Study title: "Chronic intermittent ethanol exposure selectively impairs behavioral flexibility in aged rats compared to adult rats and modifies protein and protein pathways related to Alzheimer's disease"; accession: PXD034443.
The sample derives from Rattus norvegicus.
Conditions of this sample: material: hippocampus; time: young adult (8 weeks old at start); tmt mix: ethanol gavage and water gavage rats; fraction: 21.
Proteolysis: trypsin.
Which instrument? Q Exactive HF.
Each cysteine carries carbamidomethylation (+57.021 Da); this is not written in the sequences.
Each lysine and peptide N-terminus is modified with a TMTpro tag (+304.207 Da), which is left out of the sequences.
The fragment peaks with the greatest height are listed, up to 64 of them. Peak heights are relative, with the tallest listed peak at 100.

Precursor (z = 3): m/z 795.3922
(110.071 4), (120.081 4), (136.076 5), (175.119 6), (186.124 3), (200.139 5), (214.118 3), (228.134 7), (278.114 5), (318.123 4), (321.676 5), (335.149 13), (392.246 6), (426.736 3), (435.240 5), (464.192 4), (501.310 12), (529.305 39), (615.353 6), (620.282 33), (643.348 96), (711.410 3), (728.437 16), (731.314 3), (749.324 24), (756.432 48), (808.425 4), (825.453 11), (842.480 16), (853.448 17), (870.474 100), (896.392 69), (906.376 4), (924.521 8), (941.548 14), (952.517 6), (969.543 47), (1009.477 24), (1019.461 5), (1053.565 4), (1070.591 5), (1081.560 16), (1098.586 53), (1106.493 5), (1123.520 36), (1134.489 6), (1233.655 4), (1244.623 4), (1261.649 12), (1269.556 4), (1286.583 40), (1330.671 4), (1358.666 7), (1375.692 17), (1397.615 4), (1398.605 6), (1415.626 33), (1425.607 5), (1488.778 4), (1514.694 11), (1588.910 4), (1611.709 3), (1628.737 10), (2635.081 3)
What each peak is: 175.119 y_1 +R | 335.149 y_2 +C | 464.192 y_3 +E | 620.282 y_5 +GV | 749.324 y_6 +E | 896.392 y_7 +F | 1009.477 y_8 +I | 1123.520 y_9 +N | 1286.583 y_10 +Y | 1415.626 y_11 +E | 1514.694 y_12 +V | 1628.737 y_13 +N | 392.246 b_1 +S | 529.305 b_2 +H | 643.348 b_3 +N | 756.432 b_4 +L | 870.474 b_5 +N | 969.543 b_6 +V | 1098.586 b_7 +E | 1261.649 b_8 +Y | 1375.692 b_9 +N | 1488.778 b_10 +I | 318.123 y_2-NH3 | 731.314 y_6-H2O | 1106.493 y_9-NH3 | 1269.556 y_10-NH3 | 1397.615 y_11-H2O | 1398.605 y_11-NH3 | 1611.709 y_13-NH3 | 853.448 b_5-NH3 | 426.736 b_5-H2O²⁺ | 952.517 b_6-NH3 | 1081.560 b_7-NH3 | 1244.623 b_8-NH3 | 1358.666 b_9-NH3 | 501.310 a_2 | 615.353 a_3 | 728.437 a_4 | 842.480 a_5 | 941.548 a_6 | 1070.591 a_7 | 1233.655 a_8 | 186.124 int. NV-CO | 200.139 int. NL-CO | 214.118 int. NV | 228.134 int. NL | 278.114 int. YN | 110.071 Imm-H | 120.081 Imm-F | 136.076 Imm-Y
First choice: SHNLNVEYNIFEGVECR (0.99)
Modifications: only the fixed ones; Precursor error: -0.2 ppm; Matched intensity: 93%; Bonds covered: 15 of 16; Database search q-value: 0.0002; Protein match: Dihydropyrimidinase-related protein 4 (Dpysl4, Q62951); Organism: Rattus norvegicus; Observed mass: 2383.155 Da